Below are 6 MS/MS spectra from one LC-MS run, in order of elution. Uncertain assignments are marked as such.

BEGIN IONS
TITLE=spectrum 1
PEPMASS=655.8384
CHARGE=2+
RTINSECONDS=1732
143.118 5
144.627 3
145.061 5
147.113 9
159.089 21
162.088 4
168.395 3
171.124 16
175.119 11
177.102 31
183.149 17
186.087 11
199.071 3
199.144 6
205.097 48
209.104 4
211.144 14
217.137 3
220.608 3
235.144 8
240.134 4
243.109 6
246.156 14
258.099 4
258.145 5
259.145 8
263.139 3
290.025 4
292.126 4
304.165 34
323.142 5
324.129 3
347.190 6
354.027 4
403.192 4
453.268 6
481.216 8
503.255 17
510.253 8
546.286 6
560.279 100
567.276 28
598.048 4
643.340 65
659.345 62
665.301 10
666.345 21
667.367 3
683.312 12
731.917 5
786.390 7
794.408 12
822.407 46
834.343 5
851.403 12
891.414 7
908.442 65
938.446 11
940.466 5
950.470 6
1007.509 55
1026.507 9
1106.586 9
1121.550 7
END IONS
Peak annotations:
ion	m/z
y1 +K	147.113
y3 +AE	347.190
y4 +Y	510.253
y5 +G	567.276
y6 +V	666.345
y7 +Q	794.408
y8 +N	908.442
y9 +V	1007.509
y10 +V	1106.586
b2 +GF	205.097
b3 +V	304.165
y2-H2O	258.145
y8-NH3	891.414
a2	177.102
GYA internal	292.126
Interpretation: GFVVNQVGYAEK
Certainty: secure, 99%
Matched intensity: 36%
Source protein: Sorting nexin 2A (SNX2A, Q8L5Z7)
Likely co-fragmented peptide: NAHSATTWSGQYVGGAEAR, charge 3, m/z 654.97; its peaks: y1 175.119, b2 186.087, y2 246.156, b5 481.216, y5 503.255, y6 560.279, y7 659.345, b7 683.312, y8 822.407, y9 950.470

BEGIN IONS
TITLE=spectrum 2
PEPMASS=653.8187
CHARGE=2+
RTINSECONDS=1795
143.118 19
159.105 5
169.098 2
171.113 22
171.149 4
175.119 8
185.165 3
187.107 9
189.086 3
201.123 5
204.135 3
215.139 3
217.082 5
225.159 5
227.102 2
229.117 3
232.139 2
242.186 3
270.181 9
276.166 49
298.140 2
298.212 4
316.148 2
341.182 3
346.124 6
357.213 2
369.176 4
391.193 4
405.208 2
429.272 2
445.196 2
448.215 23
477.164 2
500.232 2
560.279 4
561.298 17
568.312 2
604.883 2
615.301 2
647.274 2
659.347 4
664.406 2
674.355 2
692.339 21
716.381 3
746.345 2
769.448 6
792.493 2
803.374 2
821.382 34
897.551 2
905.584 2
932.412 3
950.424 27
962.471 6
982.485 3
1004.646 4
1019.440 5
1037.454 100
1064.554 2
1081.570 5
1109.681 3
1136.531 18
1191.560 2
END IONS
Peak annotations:
ion	m/z
y1 +R	175.119
y2 +T	276.166
y3 +D	391.193
y4 +G	448.215
y5 +I	561.298
y6 +M	692.339
y7 +E	821.382
y8 +E	950.424
y9 +S	1037.454
y10 +V	1136.531
b2 +GL	171.113
b3 +V	270.181
b4 +S	357.213
b6 +EE	615.301
b7 +M	746.345
y7-H2O	803.374
y8-H2O	932.412
y9-H2O	1019.440
a2	143.118
a3	242.186
VS-H2O internal	169.098
VS internal	187.107
SE-CO internal	189.086
SE internal	217.082
VSE-H2O internal	298.140
VSE internal	316.148
SEE internal	346.124
VSEE internal	445.196
SEEM internal	477.164
Interpretation: GLVSEEMIGDTR
Certainty: secure, 99%
Matched intensity: 78%

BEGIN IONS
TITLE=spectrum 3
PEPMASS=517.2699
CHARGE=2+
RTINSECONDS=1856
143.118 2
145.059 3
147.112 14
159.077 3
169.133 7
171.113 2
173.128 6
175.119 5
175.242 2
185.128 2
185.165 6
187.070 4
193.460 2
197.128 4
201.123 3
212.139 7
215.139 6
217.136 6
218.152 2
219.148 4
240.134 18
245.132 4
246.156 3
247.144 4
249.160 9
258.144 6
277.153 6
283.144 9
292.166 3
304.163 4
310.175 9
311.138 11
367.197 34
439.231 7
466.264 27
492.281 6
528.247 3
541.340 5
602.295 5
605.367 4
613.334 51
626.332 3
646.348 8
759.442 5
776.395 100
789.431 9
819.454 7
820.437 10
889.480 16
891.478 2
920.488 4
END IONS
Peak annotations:
ion	m/z
y1 +R	175.119
y2 +A	246.156
y7	776.395
y8 +I	889.480
b2 +GS	145.059
b3 +I	258.144
b3-H2O	240.134
Interpretation: GSISKEDAAR
Certainty: uncertain, 40%

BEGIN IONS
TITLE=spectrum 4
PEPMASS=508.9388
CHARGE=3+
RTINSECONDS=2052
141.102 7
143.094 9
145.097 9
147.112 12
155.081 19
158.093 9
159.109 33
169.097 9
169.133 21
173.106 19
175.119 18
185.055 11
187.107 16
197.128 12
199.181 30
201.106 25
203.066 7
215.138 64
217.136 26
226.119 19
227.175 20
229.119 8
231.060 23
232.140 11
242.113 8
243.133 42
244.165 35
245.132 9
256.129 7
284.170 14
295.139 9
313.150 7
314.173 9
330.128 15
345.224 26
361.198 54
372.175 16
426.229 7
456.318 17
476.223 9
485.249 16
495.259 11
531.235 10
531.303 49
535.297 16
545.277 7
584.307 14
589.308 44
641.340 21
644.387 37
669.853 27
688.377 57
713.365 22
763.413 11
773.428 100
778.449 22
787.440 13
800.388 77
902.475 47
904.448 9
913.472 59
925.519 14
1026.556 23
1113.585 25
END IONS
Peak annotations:
ion	m/z
y1 +K	147.112
y2 +H	284.170
y4 +SN	485.249
y7 +SEV	800.388
y8 +L	913.472
y9 +I	1026.556
y10 +S	1113.585
y12^2 +PA	641.340
y13^2 +G	669.853
b2 +VS	187.107
b2-H2O	169.097
b3-H2O	226.119
SGP internal	242.113
PAS internal	256.129
SGPA internal	313.150
Interpretation: VSGPASILSEVSNHK
Certainty: secure, 99%
Matched intensity: 23%
Likely co-fragmented peptide: DDVVLDWR, charge 2, m/z 509.25; its peaks: y1 175.119, b2 231.060, b3 330.128, y2 361.198, y3 476.223, y4 589.308, y5 688.377, y6 787.440, y7 902.475

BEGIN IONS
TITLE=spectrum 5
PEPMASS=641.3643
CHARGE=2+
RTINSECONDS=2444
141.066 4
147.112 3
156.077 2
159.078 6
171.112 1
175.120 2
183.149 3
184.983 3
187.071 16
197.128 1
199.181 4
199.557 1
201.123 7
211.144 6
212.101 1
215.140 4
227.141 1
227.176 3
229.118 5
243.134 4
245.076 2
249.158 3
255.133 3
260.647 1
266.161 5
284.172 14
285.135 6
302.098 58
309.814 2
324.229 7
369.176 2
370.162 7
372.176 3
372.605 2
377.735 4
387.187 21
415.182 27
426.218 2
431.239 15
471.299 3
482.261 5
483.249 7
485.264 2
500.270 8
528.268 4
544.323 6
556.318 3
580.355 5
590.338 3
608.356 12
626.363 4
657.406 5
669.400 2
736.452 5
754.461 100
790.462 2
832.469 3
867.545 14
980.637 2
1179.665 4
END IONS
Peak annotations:
ion	m/z
y1 +K	147.112
y2 +H	284.172
y3 +F	431.239
y4 +I	544.323
y5 +L	657.406
y6 +P	754.461
y6^2	377.735
y7 +I	867.545
y8 +L	980.637
b2 +GE	187.071
b3 +D	302.098
b4 +L	415.182
b5 +I	528.268
y2-H2O	266.161
a2	159.078
a4	387.187
a5	500.270
IP-CO internal	183.149
LI-CO internal	199.181
DL-CO internal	201.123
IP internal	211.144
LI internal	227.176
DL internal	229.118
ED internal	245.076
FH internal	285.135
LIP internal	324.229
PLIF internal	471.299
PLIFH internal	608.356
Interpretation: GEDLIPLIFHK
Certainty: secure, 99%
Matched intensity: 80%

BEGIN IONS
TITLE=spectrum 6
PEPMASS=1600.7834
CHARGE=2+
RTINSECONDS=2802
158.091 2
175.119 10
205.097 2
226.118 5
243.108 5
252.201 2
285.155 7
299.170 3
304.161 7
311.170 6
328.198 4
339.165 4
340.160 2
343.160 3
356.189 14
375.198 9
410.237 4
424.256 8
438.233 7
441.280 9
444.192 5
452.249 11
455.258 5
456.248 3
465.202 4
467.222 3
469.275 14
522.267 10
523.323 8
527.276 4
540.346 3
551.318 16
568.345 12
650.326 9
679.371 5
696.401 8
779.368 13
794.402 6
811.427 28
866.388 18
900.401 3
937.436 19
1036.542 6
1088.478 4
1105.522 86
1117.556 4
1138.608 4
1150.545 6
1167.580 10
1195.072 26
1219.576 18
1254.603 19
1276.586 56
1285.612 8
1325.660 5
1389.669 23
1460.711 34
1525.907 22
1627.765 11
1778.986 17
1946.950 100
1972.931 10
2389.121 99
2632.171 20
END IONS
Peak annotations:
ion	m/z
y1 +R	175.119
y2 +E	304.161
y3 +A	375.198
y4 +F	522.267
y5 +Q	650.326
y6 +E	779.368
y7 +S	866.388
y8 +A	937.436
y10 +PA	1105.522
y11 +N	1219.576
y12 +G	1276.586
y13 +L	1389.669
y14 +A	1460.711
y18	1946.950
b3 +LGN	285.155
b4 +A	356.189
b5 +L	469.275
b6 +V	568.345
b7 +Q	696.401
b8 +D	811.427
b10 +PQ	1036.542
b11 +M	1167.580
b12 +S	1254.603
y1-NH3	158.091
b4-NH3	339.165
b5-NH3	452.249
b6-NH3	551.318
b7-NH3	679.371
b8-NH3	794.402
b11-NH3	1150.545
a4	328.198
a5	441.280
a6	540.346
PQ internal	226.118
GNA internal	243.108
NAL internal	299.170
GNPA internal	340.160
VQD internal	343.160
PQMS internal	444.192
LVQD internal	456.248
Interpretation: LGNALVQDPQMSPFLEALGNPAASEQFAER
Certainty: secure, 99%
Matched intensity: 68%

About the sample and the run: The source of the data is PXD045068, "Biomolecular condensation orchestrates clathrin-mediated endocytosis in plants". Derived from Arabidopsis thaliana. The study asks how the disordered TPLATE complex subunits AtEH1 and AtEH2 drive biomolecular condensation during clathrin-mediated endocytosis in plants. Proximity labelling with AtEH1 fused to TurboID in Arabidopsis cell suspension cultures identified proximal proteins, compared against a large set of TurboID experiments with unrelated baits. Experimental condition: strain: PSB-D; material: cell suspension culture. The digestion used trypsin. For these measurements the instrument was Q Exactive.